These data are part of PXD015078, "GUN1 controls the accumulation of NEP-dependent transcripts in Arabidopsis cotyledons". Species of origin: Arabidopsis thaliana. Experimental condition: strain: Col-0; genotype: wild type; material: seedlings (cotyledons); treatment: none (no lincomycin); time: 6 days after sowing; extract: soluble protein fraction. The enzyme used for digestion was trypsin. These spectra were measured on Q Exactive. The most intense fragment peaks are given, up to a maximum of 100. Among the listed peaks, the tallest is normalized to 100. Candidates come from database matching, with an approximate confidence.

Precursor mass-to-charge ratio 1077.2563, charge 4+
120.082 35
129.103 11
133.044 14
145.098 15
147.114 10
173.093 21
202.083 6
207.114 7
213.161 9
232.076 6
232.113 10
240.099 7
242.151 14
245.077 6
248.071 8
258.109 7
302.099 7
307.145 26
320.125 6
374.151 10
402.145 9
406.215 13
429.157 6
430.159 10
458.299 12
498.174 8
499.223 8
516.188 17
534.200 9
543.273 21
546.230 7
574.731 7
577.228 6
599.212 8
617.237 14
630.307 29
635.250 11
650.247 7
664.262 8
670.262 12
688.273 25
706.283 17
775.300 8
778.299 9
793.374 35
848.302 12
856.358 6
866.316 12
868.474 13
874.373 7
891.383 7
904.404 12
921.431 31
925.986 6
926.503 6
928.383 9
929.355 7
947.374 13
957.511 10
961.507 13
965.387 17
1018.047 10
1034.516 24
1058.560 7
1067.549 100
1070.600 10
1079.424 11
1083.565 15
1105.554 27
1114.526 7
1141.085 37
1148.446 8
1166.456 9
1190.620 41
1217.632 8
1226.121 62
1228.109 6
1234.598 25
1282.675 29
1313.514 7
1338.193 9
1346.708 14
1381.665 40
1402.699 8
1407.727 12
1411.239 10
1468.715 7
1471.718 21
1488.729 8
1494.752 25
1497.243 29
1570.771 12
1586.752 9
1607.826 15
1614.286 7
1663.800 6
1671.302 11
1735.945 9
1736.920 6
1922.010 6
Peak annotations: 147.114 = y1 +K, 307.145 = y2 +C[+57.0215], 406.215 = y3 +V, 543.273 = y4 +H, 630.307 = y5 +S, 793.374 = y6 +Y, 921.431 = y7 +Q, 1034.516 = y8 +L, 1105.554 = y9 +A, 1234.598 = y10 +E, 1381.665 = y11 +F, 1494.752 = y12 +L, 1607.826 = y13 +L, 1735.945 = y14 +K, 868.474 = y14 2+, 925.986 = y15 2+ +D, 1922.010 = y16 +A, 961.507 = y16 2+, 1018.047 = y17 2+ +L, 1083.565 = y18 2+ +M, 1141.085 = y19 2+ +D, 1190.620 = y20 2+ +V, 1226.121 = y21 2+ +A, 1282.675 = y22 2+ +L, 1346.708 = y23 2+ +Q, 1411.239 = y24 2+ +E, 1468.715 = y25 2+ +D, 1497.243 = y26 2+ +G, 1570.771 = y27 2+ +F, 1614.286 = y28 2+ +S, 1671.302 = y29 2+ +N, 173.093 = b2 +TA, 534.200 = b6, 635.250 = b7 +T, 706.283 = b8 +A, 866.316 = b9 +C[+57.0215], 965.387 = b10 +V, 1079.424 = b11 +N, 1166.456 = b12 +S, 1313.514 = b13 +F, 129.103 = y1-H2O, 904.404 = y7-NH3, 1217.632 = y21-NH3 2+, 1338.193 = y23-NH3 2+, 1402.699 = y24-NH3 2+, 1488.729 = y26-NH3 2+, 402.145 = b4-H2O, 516.188 = b6-H2O, 617.237 = b7-H2O, 688.273 = b8-H2O, 848.302 = b9-H2O, 947.374 = b10-H2O, 1148.446 = b12-H2O, 145.098 = a2, 202.083 = internal NS, 232.076 = internal AC[+57.0215], 240.099 = internal EQ-H2O, 242.151 = internal QL, 245.077 = internal DE, 248.071 = internal SC[+57.0215], 258.109 = internal EQ, 302.099 = internal GDE, 320.125 = internal FGD, 374.151 = internal C[+57.0215]VN, 430.159 = internal GDEQ, 120.082 = imm F, 133.044 = imm C(cam)
Suggested sequence: TASC[+57.0215]GGTAC[+57.0215]VNSFGDEQLAVDMLADKLLFEALQYSHVC[+57.0215]K (confident, 99%)
PTMs: carbamidomethylation on C4, carbamidomethylation on C9 and carbamidomethylation on C38
Calculated mass: 4304.9851 Da
Explained intensity: 75%
Bond coverage: 34 of 38